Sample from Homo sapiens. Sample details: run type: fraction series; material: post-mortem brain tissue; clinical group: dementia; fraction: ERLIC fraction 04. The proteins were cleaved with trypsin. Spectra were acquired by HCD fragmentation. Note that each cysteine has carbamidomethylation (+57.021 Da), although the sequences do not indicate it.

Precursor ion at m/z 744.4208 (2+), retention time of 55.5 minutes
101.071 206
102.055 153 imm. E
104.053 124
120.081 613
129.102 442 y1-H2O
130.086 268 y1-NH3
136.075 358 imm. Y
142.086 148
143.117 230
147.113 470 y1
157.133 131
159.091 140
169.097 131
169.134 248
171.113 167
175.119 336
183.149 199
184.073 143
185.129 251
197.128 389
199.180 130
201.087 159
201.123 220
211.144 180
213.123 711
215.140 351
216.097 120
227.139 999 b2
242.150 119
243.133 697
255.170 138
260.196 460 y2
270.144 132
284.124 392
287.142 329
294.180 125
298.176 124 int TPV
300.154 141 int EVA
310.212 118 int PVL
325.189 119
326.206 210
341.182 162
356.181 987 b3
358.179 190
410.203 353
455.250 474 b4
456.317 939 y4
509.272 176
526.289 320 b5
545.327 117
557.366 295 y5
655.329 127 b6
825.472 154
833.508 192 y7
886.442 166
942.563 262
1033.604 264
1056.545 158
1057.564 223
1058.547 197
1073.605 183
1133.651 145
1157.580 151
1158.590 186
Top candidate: [+42.0106]-ALEVAEYLTPVLK [99%]
Modifications: acetylation on the N-terminus | Molecular formula: C70H114N14O21 | Precursor error: -0.8 ppm | Explained intensity: 39% | Bonds covered: 9 of 12 | Protein match: Ubiquitin-like-conjugating enzyme ATG3 (ATG3, Q9NT62) | Protein positions: 12-24 | Taxon: Homo sapiens